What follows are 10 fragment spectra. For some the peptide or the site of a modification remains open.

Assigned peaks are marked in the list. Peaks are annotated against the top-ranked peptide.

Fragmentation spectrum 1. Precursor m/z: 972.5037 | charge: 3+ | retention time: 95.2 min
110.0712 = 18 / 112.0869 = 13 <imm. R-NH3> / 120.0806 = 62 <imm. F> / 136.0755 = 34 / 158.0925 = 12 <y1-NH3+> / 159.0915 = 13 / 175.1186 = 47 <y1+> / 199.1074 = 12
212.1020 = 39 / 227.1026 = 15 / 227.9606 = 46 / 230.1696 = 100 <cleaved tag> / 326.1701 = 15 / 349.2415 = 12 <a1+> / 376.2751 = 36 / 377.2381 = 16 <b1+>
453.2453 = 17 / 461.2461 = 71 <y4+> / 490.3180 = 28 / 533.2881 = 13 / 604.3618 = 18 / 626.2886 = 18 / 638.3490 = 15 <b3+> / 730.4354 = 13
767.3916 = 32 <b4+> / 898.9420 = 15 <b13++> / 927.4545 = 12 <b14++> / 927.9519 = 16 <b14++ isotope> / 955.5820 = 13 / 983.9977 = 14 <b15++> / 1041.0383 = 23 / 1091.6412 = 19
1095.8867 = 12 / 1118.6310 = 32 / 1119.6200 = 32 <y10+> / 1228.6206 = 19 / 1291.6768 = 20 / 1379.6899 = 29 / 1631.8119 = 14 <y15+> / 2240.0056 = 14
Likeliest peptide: (tmt)-FNFELTFRPENGDGLLLFN(deam)GQTR
How sure: fairly confident, 90%
Explained intensity: 48%
Cleavages seen: 9 of 22
Order taken from the database: N2-F3, L5-R8, P9-D13, L16-N19, G20-T22

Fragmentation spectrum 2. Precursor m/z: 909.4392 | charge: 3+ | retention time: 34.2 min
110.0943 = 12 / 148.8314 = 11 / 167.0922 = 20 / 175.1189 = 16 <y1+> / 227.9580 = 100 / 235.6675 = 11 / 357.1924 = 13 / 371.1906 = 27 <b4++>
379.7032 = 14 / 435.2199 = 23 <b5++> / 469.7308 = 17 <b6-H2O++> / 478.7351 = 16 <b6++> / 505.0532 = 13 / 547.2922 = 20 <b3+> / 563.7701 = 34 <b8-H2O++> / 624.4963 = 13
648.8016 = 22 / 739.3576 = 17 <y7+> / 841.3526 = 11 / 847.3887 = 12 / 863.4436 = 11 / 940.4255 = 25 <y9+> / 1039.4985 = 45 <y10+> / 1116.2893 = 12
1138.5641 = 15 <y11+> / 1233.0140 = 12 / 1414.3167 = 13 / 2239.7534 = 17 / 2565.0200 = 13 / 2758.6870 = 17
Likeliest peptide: (tmt)-ETSH(cam)QSTSTSQQVVNSSSSTTTR
How sure: tentative, 40%
Alternative assignments: none of these - tentative, 60%

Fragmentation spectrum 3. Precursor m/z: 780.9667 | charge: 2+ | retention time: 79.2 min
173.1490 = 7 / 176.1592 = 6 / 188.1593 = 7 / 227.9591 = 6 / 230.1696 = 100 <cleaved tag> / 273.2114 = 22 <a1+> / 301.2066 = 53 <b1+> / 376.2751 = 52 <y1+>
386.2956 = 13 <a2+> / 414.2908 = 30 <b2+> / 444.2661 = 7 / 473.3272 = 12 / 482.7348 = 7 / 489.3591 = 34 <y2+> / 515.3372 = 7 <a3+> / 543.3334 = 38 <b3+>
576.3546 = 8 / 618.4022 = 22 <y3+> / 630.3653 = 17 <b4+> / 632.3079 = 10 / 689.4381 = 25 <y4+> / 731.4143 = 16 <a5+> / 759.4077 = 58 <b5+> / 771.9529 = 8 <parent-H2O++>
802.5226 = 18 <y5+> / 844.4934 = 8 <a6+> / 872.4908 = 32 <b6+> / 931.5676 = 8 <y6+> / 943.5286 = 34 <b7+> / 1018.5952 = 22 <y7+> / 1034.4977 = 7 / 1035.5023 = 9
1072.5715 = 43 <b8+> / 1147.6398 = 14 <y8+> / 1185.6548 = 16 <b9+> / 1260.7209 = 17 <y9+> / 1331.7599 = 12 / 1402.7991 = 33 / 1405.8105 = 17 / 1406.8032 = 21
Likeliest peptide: (tmt)-ALESQ(deam)LAELK(tmt)
How sure: confident, 99%
Explained intensity: 81%
Cleavages seen: 9 of 9
Order taken from the database: none

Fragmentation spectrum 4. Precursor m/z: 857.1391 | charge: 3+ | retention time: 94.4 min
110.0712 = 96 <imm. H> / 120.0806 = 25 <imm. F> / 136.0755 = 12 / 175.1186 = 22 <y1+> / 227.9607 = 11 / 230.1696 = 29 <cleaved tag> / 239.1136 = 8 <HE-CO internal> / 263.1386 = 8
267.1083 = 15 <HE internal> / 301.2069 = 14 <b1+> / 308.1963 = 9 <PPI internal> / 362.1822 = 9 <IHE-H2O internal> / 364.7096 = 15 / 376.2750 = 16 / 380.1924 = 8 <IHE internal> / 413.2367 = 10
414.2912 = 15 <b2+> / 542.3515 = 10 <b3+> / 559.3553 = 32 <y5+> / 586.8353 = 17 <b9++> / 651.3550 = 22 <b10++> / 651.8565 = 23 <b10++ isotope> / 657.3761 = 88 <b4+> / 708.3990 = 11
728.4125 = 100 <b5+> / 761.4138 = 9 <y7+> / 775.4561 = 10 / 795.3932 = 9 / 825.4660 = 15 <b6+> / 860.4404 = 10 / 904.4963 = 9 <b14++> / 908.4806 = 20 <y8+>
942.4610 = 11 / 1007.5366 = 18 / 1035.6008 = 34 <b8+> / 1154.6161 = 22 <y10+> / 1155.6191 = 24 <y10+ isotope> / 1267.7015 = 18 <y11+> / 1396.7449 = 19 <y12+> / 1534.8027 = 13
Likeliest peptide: (tmt)-ALQDAPPIHELFVFSDIATVR as its M+1 isotope
How sure: confident, 99%
Explained intensity: 82%
Cleavages seen: 14 of 20
Order taken from the database: P7-I8, F12-V13, S15-D16, I17-V20

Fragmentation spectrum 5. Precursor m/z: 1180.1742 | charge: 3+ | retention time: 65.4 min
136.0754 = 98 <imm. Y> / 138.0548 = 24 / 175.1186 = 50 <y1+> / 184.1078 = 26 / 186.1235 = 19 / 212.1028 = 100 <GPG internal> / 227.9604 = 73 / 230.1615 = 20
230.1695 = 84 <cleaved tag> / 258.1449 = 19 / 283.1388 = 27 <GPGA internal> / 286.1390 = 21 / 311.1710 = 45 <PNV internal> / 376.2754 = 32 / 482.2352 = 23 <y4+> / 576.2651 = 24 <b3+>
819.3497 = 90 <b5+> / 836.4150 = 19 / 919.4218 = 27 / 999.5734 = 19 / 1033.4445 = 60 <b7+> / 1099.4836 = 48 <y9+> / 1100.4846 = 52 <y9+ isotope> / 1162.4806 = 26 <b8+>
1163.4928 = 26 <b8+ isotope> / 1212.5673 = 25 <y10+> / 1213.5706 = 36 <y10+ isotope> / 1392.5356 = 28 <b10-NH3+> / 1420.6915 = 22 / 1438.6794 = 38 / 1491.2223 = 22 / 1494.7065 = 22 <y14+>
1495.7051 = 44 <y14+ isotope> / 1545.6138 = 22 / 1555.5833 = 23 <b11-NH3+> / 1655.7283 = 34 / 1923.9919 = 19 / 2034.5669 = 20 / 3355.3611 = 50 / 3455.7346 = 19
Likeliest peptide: (tmt)-EGC(cam)QDVDEC(cam)SYPNVC(cam)GPGAIC(cam)TNLEGSYR as its M+2 isotope
How sure: fairly confident, 85%
Alternative assignments: none of these - doubtful, 15%
Explained intensity: 63%
Cleavages seen: 9 of 28
Order taken from the database: E1-C3, Q4-D5, V6-D7, C9-C15, G16-A19, C21-E25, G26-Y28

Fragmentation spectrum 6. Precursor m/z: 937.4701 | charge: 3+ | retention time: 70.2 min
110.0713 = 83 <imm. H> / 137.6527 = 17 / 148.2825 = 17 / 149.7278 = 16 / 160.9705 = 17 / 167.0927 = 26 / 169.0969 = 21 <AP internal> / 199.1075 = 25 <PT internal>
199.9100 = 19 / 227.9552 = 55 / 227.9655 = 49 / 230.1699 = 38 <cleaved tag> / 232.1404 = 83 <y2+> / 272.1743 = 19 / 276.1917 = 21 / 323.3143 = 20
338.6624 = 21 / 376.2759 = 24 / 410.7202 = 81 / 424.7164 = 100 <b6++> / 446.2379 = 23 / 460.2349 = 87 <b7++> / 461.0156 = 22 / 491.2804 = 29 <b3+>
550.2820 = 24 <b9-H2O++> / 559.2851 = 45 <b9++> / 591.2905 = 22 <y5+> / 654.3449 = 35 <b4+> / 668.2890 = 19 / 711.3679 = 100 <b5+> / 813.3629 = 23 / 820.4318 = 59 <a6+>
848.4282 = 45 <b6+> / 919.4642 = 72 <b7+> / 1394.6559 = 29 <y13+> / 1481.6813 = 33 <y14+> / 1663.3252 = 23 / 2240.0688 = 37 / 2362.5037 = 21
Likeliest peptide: (tmt)-GFGYGHAPTLVSTSGESTIQFPDGR
How sure: fairly confident, 90%
Explained intensity: 62%
Cleavages seen: 10 of 24
Order taken from the database: G1-G3, P8-T9, L10-V11, T13-Q20, F21-D23, G24-R25

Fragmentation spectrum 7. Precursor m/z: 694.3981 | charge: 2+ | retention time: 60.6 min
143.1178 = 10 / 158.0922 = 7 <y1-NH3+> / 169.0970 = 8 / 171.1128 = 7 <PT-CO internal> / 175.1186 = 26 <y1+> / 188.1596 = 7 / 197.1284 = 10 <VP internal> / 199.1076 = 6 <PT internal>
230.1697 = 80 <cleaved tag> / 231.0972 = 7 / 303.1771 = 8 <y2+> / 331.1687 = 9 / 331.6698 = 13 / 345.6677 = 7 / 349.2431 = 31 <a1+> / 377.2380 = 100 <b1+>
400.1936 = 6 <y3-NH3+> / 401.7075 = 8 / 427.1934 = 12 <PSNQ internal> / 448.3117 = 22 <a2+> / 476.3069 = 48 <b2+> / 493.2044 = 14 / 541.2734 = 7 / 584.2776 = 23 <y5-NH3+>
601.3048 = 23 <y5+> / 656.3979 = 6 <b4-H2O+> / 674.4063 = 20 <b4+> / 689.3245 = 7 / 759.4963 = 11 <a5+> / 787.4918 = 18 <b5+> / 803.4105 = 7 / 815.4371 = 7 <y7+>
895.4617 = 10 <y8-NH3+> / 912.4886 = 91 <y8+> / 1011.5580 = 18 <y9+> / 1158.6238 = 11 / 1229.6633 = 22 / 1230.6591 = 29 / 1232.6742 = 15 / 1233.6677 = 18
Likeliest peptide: (tmt)-FVPTLPSNQR
How sure: confident, 99%
Explained intensity: 75%
Cleavages seen: 7 of 9
Order taken from the database: P6-N8

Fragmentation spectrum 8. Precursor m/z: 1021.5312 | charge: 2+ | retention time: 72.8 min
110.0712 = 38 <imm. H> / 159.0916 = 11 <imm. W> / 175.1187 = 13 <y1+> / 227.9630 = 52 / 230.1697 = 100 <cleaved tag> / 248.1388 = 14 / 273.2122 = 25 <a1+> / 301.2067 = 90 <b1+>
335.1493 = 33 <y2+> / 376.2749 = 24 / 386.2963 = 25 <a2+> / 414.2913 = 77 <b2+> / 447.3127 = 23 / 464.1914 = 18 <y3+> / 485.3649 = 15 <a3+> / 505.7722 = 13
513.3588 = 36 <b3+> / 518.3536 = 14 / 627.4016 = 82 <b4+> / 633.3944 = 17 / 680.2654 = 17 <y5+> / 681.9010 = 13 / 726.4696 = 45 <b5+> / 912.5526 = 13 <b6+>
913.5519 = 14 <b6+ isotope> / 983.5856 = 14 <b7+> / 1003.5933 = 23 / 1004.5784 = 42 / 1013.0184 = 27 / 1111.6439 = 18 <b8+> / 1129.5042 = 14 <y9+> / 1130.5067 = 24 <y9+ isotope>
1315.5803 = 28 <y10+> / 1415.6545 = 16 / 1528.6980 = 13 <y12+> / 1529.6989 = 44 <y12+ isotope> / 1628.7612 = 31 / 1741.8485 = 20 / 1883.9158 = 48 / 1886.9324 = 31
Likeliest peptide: (tmt)-ALVNVWAQHLSEEC(cam)R as its M+1 isotope
How sure: confident, 99%
Explained intensity: 66%
Cleavages seen: 12 of 14
Order taken from the database: H9-L10, S11-E12

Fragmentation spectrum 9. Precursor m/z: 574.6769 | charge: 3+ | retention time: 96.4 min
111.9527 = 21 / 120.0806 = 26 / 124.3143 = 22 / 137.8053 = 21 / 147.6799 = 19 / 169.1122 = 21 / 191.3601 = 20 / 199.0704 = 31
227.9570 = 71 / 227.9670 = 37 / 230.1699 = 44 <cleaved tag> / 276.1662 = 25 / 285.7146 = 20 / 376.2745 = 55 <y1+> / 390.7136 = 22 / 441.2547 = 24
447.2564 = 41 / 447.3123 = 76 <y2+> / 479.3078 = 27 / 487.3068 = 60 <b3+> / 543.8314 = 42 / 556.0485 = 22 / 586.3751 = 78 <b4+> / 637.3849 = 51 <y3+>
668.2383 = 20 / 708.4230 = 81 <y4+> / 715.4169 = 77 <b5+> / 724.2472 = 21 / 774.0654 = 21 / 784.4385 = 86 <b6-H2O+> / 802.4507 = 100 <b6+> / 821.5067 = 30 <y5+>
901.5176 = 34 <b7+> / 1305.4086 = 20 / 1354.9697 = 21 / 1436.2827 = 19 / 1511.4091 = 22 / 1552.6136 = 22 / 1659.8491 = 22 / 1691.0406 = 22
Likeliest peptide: (tmt)-SGIVESVLAW(kyn)AK(tmt)
How sure: fairly confident, 90%
Explained intensity: 52%
Cleavages seen: 9 of 11
Order taken from the database: S1-I3

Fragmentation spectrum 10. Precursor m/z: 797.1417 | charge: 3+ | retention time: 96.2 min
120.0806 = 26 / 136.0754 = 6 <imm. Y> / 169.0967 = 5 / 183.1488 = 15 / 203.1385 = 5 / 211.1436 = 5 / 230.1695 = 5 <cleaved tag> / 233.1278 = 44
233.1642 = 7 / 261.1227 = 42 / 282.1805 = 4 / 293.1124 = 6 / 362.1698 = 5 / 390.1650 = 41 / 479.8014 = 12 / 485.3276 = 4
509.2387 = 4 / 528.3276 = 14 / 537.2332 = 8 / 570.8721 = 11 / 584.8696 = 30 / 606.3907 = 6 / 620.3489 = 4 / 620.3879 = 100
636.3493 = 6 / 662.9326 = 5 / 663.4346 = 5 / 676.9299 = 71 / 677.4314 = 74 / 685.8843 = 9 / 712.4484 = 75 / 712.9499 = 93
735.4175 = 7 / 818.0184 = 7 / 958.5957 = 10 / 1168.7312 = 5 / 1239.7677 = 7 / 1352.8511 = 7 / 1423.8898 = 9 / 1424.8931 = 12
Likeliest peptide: (tmt)-PK(tmt)DDGGIPITGYVIEK(tmt)
How sure: doubtful, 35%
Alternative assignments: none of these - leaning, 65%

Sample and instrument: Organism of origin: Drosophila melanogaster. Conditions of this sample: material: embryos; time: 18-24 h after egg laying; extract: anti-HA immunoprecipitation; mixed conditions: BRWD3-HA IP and Oregon-R control IP, 3 replicates each. The proteins had been digested by trypsin. Spectra were recorded on Orbitrap Fusion using HCD fragmentation.